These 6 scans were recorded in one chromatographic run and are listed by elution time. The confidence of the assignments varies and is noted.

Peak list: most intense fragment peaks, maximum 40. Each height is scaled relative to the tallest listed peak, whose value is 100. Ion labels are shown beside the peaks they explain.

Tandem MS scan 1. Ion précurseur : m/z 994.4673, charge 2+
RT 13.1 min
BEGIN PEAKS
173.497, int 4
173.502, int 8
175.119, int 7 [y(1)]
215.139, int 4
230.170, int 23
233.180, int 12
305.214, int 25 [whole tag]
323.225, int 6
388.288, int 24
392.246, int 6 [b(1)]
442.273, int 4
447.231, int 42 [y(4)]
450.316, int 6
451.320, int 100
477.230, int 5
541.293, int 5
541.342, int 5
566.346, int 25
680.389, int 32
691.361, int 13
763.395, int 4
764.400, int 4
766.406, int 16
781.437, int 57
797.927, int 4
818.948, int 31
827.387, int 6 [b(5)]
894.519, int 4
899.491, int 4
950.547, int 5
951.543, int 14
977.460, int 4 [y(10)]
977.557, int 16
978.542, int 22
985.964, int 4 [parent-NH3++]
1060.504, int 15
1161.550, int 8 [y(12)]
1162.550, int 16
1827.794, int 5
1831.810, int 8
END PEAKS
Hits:
1. [TMTpro]-SC[Carbamidomethyl]SSTPSSGATVDSGQR - 0.90

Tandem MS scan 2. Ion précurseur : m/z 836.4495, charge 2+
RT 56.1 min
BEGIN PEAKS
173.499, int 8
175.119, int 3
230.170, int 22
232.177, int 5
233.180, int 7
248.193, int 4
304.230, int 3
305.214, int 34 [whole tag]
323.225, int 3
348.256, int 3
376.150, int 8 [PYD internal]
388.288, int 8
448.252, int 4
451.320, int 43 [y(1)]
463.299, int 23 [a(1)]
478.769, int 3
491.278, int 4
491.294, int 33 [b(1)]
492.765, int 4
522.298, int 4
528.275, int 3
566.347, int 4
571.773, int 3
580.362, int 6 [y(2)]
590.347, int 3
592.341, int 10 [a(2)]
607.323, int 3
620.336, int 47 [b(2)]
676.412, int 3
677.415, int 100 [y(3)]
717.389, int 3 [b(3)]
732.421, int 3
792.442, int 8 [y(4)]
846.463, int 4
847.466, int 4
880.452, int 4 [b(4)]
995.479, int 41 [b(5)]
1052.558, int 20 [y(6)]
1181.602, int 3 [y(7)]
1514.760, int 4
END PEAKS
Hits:
1. [TMTpro]-WEPYDPEK[TMTpro] - 0.99

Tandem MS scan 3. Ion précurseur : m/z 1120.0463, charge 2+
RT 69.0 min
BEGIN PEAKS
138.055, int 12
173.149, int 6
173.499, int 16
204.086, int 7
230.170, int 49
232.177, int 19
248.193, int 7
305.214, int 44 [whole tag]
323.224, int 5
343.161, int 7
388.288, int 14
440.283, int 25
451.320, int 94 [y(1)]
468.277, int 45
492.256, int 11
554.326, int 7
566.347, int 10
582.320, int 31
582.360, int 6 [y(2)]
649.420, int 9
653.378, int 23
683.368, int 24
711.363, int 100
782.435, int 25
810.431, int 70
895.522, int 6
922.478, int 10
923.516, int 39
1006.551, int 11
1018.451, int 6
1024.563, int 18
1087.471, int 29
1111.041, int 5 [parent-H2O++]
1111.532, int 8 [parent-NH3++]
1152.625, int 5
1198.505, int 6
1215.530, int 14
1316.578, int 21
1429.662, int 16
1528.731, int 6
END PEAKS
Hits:
1. [TMTpro]-SDDTLDEEDSFVMK[TMTpro] - 0.60

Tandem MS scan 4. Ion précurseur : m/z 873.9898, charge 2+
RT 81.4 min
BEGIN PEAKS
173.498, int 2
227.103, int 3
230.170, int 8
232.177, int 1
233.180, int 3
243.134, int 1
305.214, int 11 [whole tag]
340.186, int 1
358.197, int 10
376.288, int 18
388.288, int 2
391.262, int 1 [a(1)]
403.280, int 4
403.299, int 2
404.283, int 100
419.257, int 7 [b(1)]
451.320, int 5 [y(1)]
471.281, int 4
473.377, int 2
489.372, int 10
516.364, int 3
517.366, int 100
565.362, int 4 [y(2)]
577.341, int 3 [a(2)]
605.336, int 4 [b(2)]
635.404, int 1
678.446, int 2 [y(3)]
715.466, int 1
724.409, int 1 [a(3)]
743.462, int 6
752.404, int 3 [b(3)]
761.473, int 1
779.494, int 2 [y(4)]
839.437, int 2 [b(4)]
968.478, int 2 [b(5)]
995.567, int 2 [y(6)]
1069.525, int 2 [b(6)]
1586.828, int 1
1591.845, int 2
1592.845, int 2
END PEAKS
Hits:
1. [TMTpro]-NWFSETLNK[TMTpro] - 0.90

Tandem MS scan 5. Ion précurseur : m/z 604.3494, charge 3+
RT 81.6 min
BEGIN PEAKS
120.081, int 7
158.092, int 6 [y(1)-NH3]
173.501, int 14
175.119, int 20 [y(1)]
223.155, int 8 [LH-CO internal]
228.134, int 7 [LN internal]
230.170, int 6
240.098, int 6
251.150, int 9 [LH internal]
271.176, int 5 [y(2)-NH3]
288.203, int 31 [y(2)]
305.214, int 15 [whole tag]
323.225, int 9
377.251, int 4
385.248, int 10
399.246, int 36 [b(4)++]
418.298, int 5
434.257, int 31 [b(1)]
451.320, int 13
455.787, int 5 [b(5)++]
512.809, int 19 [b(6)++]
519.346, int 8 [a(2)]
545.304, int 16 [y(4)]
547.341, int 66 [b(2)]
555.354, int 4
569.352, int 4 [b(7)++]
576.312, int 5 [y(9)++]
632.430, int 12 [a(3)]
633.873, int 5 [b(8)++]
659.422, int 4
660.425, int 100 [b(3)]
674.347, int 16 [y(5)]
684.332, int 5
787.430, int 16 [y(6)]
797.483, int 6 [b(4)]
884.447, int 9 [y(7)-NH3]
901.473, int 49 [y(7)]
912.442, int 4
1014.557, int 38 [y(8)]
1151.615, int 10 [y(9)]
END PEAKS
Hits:
1. [TMTpro]-ELLHLNIEQEIR - 0.99

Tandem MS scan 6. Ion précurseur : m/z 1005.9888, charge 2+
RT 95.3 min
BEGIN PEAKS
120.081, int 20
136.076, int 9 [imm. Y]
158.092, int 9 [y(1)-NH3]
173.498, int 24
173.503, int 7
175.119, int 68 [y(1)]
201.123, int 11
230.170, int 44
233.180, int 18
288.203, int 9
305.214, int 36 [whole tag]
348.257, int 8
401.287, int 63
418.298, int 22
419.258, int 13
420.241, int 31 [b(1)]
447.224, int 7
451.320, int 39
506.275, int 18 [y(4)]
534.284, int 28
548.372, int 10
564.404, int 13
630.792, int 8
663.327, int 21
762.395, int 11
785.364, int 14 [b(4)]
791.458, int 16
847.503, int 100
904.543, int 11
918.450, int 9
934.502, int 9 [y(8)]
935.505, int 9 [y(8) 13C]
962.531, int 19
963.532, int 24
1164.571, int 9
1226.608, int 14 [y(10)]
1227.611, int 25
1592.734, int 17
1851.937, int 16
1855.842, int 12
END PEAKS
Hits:
1. [TMTpro]-DYSDYESLVEMISR - 0.90
Probable second peptide in the scan: [TMTpro]-NDEVSSLDAFLDLIR (2+), giving 288.203 = y(2), 401.287 = y(3), 534.284 = b(2), 663.327 = b(3), 762.395 = b(4), 847.503 = y(7), 962.531 = y(8), 1164.571 = b(8)

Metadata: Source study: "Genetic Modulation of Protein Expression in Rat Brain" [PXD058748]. Origin (species): Rattus norvegicus. Sample conditions: material: whole brain. The protein sample was treated with trypsin for digestion. Run on Orbitrap Fusion, fragmented with HCD.